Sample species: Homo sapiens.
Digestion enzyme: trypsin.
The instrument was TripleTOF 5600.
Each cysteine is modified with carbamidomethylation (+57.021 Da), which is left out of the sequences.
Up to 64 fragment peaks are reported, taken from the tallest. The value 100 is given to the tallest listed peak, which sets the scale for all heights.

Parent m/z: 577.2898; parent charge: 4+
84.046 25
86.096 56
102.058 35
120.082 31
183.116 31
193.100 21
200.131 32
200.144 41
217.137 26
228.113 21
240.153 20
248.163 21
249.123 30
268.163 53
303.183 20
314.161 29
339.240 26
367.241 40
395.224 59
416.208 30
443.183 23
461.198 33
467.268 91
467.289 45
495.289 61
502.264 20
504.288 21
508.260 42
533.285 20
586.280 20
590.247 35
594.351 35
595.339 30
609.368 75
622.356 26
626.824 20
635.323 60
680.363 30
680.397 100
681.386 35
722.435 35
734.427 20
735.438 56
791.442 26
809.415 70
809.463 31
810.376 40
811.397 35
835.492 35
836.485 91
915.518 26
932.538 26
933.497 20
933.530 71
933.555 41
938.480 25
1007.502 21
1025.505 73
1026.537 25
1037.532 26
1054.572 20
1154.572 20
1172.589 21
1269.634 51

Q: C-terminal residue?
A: Lysine (K)

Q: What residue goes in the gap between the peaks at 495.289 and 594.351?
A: Peak-to-peak difference 99.062; matches valine (V), residue mass 99.068.

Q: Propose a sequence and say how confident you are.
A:
1. NLPGLVQEGEPFSEEATLFTK - 0.99

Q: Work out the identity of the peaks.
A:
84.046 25 unknown
86.096 56 Imm-L/I
102.058 35 unknown
120.082 31 Imm-F
183.116 31 unknown
193.100 21 unknown
200.131 32 unknown
200.144 41 unknown
217.137 26 unknown
228.113 21 unknown
240.153 20 unknown
248.163 21 y2
249.123 30 unknown
268.163 53 internal-LPG
303.183 20 unknown
314.161 29 unknown
339.240 26 unknown
367.241 40 unknown
395.224 59 y3
416.208 30 unknown
443.183 23 unknown
461.198 33 unknown
467.268 91 unknown
467.289 45 unknown
495.289 61 b5
502.264 20 unknown
504.288 21 unknown
508.260 42 unknown
533.285 20 unknown
586.280 20 unknown
590.247 35 internal-PFSEE
594.351 35 b6
595.339 30 unknown
609.368 75 y5
622.356 26 unknown
626.824 20 unknown
635.323 60 y11 2+
680.363 30 unknown
680.397 100 y6
681.386 35 unknown
722.435 35 unknown
734.427 20 unknown
735.438 56 unknown
791.442 26 y7-H2O
809.415 70 unknown
809.463 31 unknown
810.376 40 unknown
811.397 35 unknown
835.492 35 unknown
836.485 91 unknown
915.518 26 unknown
932.538 26 unknown
933.497 20 unknown
933.530 71 unknown
933.555 41 unknown
938.480 25 y8
1007.502 21 y9-H2O
1025.505 73 y9
1026.537 25 unknown
1037.532 26 b10
1054.572 20 unknown
1154.572 20 y10-H2O
1172.589 21 y10
1269.634 51 y11

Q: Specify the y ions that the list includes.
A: y2, y3, y5, y6, y8, y9, y10 and y11.

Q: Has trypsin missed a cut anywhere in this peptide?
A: The peptide contains none.

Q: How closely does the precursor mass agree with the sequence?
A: The calculated m/z equals 577.2942; accordingly, the error equals -7.7 ppm.

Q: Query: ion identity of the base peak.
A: m/z 680.397 is assigned as y6, that is, the last 6 residues (ATLFTK), charge 1+.